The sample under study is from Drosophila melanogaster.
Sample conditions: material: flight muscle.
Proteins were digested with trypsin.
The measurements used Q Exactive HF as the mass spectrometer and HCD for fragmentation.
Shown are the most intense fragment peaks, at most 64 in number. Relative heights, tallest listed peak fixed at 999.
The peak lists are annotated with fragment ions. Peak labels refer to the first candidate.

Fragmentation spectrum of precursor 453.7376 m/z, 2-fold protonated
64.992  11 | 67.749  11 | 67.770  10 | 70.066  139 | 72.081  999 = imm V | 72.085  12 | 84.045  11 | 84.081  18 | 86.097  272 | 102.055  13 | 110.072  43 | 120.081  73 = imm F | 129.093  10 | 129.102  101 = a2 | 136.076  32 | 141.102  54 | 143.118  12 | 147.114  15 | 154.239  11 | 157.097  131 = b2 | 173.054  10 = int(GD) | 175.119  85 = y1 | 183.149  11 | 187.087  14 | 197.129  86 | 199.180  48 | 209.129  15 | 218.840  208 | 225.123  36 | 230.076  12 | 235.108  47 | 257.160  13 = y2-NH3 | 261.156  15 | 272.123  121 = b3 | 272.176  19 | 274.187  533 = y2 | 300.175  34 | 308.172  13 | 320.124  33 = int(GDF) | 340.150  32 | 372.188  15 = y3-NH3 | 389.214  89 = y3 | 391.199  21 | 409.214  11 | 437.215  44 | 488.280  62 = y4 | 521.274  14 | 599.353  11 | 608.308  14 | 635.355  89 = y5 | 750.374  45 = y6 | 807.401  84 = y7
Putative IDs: {"VGDFVDVR": "99%"}
Modified residues: none | Calculated mass: 905.4607 Da | Matched intensity: 64% | Cleavages seen: 7 of 7 | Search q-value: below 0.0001 | Protein: Large ribosomal subunit protein uL3m (mRpL3, Q9VXQ0) | Residues: 213-220 | Taxon: Drosophila melanogaster